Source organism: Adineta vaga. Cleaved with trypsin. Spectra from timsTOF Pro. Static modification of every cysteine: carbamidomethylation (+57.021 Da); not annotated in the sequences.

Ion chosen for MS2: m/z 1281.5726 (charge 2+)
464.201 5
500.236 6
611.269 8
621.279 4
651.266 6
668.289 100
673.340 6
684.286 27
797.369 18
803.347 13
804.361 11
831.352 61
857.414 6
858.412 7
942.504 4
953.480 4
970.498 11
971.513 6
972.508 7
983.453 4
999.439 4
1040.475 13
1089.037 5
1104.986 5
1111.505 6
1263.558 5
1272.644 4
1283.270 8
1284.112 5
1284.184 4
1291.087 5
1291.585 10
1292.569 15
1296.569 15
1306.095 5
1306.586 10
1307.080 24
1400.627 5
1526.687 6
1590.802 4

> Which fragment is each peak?
y4 (464.201), internal-LEEQ (500.236), b5 (611.269), b6-NH3 (651.266), b6 (668.289), y6 (684.286), y7 (797.369), b7 (831.352), y8 (983.453), b9 (999.439), y9 (1040.475), y20++ (1104.986), y10 (1111.505), b11 (1263.558), y13 (1400.627)

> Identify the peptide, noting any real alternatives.
[Gln->pyro-Glu]-QLEEQGYPAYTTSAGWLGYSDDK
Confidence in the match: 0.99